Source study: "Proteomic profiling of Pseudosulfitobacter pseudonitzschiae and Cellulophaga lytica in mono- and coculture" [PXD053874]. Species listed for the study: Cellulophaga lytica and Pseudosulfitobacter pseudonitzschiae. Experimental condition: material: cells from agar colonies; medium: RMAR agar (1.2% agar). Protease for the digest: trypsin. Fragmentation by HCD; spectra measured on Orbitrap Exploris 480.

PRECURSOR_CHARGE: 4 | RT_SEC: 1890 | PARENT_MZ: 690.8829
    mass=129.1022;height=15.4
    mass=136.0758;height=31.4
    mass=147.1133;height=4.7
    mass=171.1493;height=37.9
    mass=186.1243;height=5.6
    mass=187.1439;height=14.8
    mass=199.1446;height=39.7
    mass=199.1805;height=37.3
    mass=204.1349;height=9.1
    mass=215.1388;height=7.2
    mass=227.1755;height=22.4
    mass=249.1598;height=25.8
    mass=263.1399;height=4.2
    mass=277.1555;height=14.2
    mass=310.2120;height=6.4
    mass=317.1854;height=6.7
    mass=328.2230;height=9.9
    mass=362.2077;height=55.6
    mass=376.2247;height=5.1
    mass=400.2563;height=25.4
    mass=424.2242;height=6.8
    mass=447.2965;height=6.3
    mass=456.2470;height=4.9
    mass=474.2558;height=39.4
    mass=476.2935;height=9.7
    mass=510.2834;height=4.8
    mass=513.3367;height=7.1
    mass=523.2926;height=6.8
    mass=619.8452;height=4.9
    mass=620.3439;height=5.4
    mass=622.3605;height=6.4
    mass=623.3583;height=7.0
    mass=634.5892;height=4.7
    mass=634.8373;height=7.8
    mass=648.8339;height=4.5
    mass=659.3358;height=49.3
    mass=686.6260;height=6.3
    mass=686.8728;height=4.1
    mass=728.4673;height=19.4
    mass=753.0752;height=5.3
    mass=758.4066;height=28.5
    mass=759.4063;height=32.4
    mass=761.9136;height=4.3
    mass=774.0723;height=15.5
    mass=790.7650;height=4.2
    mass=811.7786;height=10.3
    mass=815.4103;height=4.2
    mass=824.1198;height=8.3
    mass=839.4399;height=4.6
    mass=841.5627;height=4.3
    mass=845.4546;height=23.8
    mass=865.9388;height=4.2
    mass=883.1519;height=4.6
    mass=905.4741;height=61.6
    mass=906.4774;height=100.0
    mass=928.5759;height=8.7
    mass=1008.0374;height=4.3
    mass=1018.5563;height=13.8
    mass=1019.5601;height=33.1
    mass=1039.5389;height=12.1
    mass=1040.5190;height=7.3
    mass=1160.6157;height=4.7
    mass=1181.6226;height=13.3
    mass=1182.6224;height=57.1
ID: ILTLGGKPLHTFEDYM(ox)SISKLPVGK (almost certain)
Molecular formula: C127H206N30O36S | Monoisotopic mass: 2759.4932 Da | Share of listed intensity explained: 30% | Cleavages seen: 16 of 24 | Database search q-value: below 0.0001 | Species: Cellulophaga lytica | Precursor neutral mass: 2759.502 Da
Labelled peaks: y1-H2O at 129.1022; Y immonium at 136.0758; y1 at 147.1133; y2-H2O at 186.1243; a2 at 199.1805; y2 at 204.1349; b2 at 227.1755; b3-H2O at 310.2120; b3 at 328.2230; y4 at 400.2563; b9++ at 447.2965; y5 at 513.3367; y11++ at 619.8452; y11++ iso1 at 620.3439; p-NH3++++ at 686.6260; p-NH3++++ iso1 at 686.8728; y7 at 728.4673; b14++ at 761.9136; y21+++ at 774.0723; y22+++ at 811.7786; y14++ at 815.4103; y8 at 841.5627; y23+++ at 845.4546; y15++ at 865.9388; y24+++ at 883.1519; y9 at 928.5759; y18++ at 1039.5389; y21++ at 1160.6157
Another precursor seems to contribute: VVYIFVGQPTEK, 2+, precursor 690.38. Ions: b2 at 199.1446; b3 at 362.2077; y4 at 474.2558; b5 at 622.3605; y6 at 659.3358; y7 at 758.4066; y8 at 905.4741; y9 at 1018.5563; y10 at 1181.6226